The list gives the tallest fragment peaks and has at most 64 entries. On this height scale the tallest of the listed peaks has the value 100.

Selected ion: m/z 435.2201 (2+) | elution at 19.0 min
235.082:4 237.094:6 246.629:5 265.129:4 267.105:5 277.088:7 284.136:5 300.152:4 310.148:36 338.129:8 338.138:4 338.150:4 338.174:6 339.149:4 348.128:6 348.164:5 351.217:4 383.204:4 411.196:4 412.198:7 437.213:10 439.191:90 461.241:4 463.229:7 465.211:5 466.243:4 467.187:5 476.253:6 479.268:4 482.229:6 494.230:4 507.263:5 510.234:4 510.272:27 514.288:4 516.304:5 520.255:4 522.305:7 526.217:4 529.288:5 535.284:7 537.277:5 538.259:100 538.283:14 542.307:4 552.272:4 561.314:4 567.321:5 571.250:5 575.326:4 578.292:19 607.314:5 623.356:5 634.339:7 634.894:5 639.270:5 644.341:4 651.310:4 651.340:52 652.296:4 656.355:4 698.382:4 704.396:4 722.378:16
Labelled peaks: 310.148 (b3 +TAH) | 439.191 (b4 +E) | 538.259 (b5 +V) | 651.340 (b6 +L) | 722.378 (b7 +A) | 520.255 (b5-H2O) | 411.196 (a4) | 267.105 (internal HE) | 437.213 (internal AHEV)
Top hit: TAHEVLAE [strong]
Modified residues: none
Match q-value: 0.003
Species: Caulobacter vibrioides
Residues the ladder does not order: T1-H3

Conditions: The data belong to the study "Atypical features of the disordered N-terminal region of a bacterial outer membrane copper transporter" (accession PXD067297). The sample is from Caulobacter vibrioides NA1000. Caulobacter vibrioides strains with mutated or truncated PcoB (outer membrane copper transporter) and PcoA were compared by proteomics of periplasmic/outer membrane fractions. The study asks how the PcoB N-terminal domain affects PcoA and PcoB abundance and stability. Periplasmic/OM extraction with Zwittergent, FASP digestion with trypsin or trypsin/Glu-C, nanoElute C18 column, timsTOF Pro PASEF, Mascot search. Conditions of this sample: strain: NA1000; medium: PYE. Protease used: trypsin. MS instrument: timsTOF Pro.